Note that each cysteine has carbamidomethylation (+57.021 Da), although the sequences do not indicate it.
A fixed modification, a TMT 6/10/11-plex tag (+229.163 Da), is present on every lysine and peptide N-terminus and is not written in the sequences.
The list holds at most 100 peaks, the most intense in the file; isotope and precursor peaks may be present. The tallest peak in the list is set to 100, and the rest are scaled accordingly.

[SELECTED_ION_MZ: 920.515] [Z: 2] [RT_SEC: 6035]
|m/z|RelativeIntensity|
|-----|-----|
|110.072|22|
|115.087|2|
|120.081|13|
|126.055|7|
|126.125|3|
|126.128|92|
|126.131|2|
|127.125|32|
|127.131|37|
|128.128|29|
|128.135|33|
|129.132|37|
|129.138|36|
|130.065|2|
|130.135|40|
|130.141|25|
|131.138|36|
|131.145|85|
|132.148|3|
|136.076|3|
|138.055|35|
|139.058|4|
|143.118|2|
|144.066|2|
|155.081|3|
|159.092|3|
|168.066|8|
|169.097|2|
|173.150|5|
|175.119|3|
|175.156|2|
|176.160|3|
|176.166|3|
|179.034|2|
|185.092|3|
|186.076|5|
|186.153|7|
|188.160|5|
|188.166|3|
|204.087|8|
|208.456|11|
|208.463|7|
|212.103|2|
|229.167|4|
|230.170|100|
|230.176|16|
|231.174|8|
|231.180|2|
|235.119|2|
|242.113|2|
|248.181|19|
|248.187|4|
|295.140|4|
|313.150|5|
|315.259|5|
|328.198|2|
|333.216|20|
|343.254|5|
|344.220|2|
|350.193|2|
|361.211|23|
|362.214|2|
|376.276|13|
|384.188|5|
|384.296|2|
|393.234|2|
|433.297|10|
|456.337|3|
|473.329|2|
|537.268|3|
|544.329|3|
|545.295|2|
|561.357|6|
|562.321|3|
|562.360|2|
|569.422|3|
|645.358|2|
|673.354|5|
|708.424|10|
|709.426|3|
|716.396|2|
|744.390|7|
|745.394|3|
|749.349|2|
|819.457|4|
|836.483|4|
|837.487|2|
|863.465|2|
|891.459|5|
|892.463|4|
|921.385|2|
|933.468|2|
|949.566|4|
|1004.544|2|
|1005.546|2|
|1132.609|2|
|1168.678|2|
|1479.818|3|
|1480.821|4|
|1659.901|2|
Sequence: MPSQAFLQFQGK
Match probability: 99%
Mods: only the fixed ones
Formula: C79[13C]8H136N18[15N]2O21S
Calculated mass: 1839.0119 Da
Bonds covered: 10 of 11
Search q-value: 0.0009
Protein: Ral GTPase-activating protein subunit alpha-1 (RALGAPA1, Q6GYQ0)
Position in protein: 596-607
Species: Homo sapiens
Order not shown by the fragments: P2-S3
Peak assignments: immonium F = 120.081 | reporter = 126.125 | reporter = 126.128 | reporter = 126.131 | reporter = 127.125 | reporter = 127.131 | reporter = 128.128 | reporter = 128.135 | reporter = 129.132 | reporter = 129.138 | reporter = 130.135 | reporter = 130.141 | reporter = 131.138 | reporter = 131.145 | reporter 13C = 132.148 | whole tag = 230.170 | whole tag 13C = 231.174 | int PSQ-H2O = 295.140 | int PSQ = 313.150 | a1 = 333.216 | b1 = 361.211 | b1 13C = 362.214 | y1 = 376.276 | int PSQA = 384.188 | y2 = 433.297 | y3-NH3 = 544.329 | b3 = 545.295 | y3 = 561.357 | y3 13C = 562.360 | a4 = 645.358 | b4 = 673.354 | y4 = 708.424 | y4 13C = 709.426 | a5 = 716.396 | b5 = 744.390 | b5 13C = 745.394 | y5-NH3 = 819.457 | y5 = 836.483 | y5 13C = 837.487 | a6 = 863.465 | b6 = 891.459 | b6 13C = 892.463 | y6 = 949.566 | b7 = 1004.544 | b7 13C = 1005.546 | b8 = 1132.609 | y11 = 1479.818 | y11 13C = 1480.821

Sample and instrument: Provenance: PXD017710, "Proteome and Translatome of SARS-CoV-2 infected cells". Sample species: Homo sapiens. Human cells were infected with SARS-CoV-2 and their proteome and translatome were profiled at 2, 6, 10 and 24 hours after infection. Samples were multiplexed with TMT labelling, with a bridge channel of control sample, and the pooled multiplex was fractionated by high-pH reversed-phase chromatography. Recorded for this sample: run type: fraction series; material: cells; fraction: 8. Digestion: trypsin. Fragmentation was carried out by HCD, with Q Exactive HF as the instrument.